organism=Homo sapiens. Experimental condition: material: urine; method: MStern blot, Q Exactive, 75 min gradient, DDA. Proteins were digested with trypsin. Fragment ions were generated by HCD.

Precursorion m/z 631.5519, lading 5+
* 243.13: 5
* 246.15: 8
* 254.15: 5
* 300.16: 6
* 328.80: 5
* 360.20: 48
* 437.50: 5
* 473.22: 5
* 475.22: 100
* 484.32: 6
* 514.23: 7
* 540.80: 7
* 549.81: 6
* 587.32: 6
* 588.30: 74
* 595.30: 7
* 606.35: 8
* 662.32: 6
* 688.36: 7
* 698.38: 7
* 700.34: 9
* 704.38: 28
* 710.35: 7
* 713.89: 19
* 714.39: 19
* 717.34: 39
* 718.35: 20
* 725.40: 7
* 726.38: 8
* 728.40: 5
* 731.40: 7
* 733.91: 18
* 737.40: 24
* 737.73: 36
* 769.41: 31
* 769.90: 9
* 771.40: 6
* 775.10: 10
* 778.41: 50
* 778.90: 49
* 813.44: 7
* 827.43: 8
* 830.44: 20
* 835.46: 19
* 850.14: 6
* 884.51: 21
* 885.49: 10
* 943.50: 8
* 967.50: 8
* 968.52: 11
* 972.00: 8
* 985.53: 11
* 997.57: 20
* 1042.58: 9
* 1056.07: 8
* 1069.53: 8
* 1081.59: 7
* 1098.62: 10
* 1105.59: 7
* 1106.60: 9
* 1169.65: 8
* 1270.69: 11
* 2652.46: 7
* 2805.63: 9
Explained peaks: 246.15 [y2+ +AR]; 360.20 [y3+ +N]; 475.22 [y4+ +D]; 588.30 [y5+ +I]; 717.34 [y6+ +E]; 830.44 [y7+ +L]; 943.50 [y8+ +I]; 1042.58 [y9+ +V]; 713.89 [y12++ +NNR]; 778.41 [y13++ +E]; 885.49 [y15++ +TI]; 473.22 [b4+]; 985.53 [b8+]; 1098.62 [b9+ +I]; 549.81 [b9++]; 606.35 [b10++ +L]; 1056.07 [b18++]; 704.38 [b18+++]; 1105.59 [b19++ +V]; 737.40 [b19+++]; 775.10 [b20+++ +I]; 769.41 [y13-H2O++]; 769.90 [y13-NH3++]; 967.50 [b8-H2O+]; 968.52 [b8-NH3+]; 1081.59 [b9-NH3+]; 540.80 [b9-H2O++]; 733.91 [b13-H2O++]; 243.13 [int. IE]; 514.23 [int. ENNR]; 714.39 [y12++ iso1]; 737.73 [b19+++ iso1]
Candidate: TIEELRDKILTATIENNRVILEIDNAR picked at isotope +1
Reliability: probable, 90%
Modified residues: none
Chemical formula: C135H234N40O46
Monoisotopic mass: 3151.7201 Da
Matched intensity: 67%
Bond coverage: 15 of 26
From protein: Keratin, type I cytoskeletal 13 (KRT13, P13646)
Species: Homo sapiens
Observed mass: 3152.723 Da (M+1 peak)
Order not shown by the fragments: T1-E4, L5-K8, T11-A12, T13-I14, N16-R18, A26-R27